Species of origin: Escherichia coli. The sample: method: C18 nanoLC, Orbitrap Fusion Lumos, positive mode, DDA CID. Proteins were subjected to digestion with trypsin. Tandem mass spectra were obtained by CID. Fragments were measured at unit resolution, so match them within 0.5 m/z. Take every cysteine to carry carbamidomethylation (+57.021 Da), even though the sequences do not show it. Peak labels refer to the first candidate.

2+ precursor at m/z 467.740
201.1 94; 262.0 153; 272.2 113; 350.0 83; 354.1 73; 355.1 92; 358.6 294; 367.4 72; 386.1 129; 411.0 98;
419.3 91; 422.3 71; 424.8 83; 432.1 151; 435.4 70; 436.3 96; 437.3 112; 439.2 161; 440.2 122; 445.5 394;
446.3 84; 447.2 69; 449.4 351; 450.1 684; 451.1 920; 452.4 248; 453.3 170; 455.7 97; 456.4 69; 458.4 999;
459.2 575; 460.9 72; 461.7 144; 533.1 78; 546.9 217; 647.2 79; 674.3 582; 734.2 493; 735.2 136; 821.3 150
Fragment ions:
* 272.2 = y(2) +PR
* 386.1 = y(3) +N
* 533.1 = y(4) +F
* 647.2 = y(5) +N
* 734.2 = y(6) +S
* 821.3 = y(7) +S
* 411.0 = y(7)^2+
* 201.1 = b(2) +IS
* 458.4 = precursor-18^2+
* 735.2 = y(6) M+1
ID: ISSNFNPR
Posterior probability: 99%
Modifications: none; Calculated mass: 933.4668 Da; Intensity explained: 27%; Protein match: Murein DD-endopeptidase MepM (mepM, P0AFS9); Position in protein: 295-302; Organism: Escherichia coli; Residues the ladder does not order: P7-R8